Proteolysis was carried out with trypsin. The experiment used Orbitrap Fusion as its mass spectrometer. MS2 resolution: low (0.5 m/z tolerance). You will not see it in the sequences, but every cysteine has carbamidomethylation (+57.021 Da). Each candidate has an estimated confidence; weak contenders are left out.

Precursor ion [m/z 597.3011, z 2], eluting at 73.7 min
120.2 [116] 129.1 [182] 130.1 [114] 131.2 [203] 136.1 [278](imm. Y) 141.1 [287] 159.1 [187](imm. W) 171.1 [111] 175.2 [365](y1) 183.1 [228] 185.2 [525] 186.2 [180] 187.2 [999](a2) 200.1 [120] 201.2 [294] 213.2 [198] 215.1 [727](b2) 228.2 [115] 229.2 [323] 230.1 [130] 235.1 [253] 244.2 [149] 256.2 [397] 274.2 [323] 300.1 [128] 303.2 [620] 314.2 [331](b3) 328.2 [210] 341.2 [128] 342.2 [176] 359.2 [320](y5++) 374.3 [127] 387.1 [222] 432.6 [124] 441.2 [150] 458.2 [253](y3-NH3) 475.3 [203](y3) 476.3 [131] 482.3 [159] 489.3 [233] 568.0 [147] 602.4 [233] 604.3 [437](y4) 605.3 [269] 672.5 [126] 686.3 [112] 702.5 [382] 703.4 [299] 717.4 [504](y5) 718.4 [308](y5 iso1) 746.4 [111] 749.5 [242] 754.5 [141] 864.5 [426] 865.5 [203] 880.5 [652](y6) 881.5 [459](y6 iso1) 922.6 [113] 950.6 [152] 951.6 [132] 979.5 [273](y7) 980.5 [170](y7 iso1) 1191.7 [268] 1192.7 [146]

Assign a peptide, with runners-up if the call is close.
DVVYIEWNR
Probability: 99%

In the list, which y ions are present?
y1, y3, y4, y5, y6 and y7.